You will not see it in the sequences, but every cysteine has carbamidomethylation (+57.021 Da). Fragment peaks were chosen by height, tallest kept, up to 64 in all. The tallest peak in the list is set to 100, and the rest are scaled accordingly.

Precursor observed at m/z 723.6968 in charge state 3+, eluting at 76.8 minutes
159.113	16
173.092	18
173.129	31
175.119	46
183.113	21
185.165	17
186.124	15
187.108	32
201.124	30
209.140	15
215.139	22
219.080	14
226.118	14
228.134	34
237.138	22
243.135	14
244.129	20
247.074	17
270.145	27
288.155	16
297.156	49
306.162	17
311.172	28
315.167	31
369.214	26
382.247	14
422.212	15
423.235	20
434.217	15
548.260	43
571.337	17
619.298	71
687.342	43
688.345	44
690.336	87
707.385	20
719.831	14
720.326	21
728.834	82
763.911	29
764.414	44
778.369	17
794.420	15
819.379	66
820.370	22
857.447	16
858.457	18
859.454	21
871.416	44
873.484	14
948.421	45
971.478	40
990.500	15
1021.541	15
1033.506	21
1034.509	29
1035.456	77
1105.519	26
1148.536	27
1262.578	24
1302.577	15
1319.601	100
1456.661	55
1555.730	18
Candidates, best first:
1. AGVSISVVHGNLSEEAANQMR, almost certain, 99%
Formula: C89H149N29O32S
Monoisotopic mass: 2168.0644 Da
Error: +1.9 ppm
Intensity explained: 68%
Bond coverage: 17 of 20
From protein: Oxygen-dependent coproporphyrinogen-III oxidase, mitochondrial (Cpox, P36552)
Protein positions: 192-212
Organism: Mus musculus
Fragment assignments: 159.113 internal VS-CO, 173.129 internal SI-CO, 175.119 y1, 183.113 internal SI-H2O, 187.108 internal VS, 201.124 internal SI, 226.118 internal GVS-H2O, 228.134 b3, 244.129 internal GVS, 270.145 internal SIS-H2O, 288.155 internal SIS, 297.156 b4-H2O, 306.162 y2, 315.167 b4, 422.212 internal HGNL, 423.235 internal SVVH, 434.217 y3, 548.260 y4, 619.298 y5, 690.336 y6, 719.831 y13-H2O++, 720.326 y13-NH3++, 728.834 y13++, 778.369 y14++, 819.379 y7, 871.416 y16++, 948.421 y8, 971.478 y18++, 1021.541 b11, 1035.456 y9, 1148.536 y10, 1262.578 y11, 1302.577 y12-NH3, 1319.601 y12, 1456.661 y13, 1555.730 y14

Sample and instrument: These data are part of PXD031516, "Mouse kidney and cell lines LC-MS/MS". The sample is from Mus musculus. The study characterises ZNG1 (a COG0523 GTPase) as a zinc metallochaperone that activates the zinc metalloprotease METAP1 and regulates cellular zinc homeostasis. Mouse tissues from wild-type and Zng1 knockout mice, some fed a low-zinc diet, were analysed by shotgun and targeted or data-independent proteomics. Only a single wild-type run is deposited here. Conditions of this sample: genotype: wild type. The proteins were cleaved with trypsin. The method of fragmentation was HCD.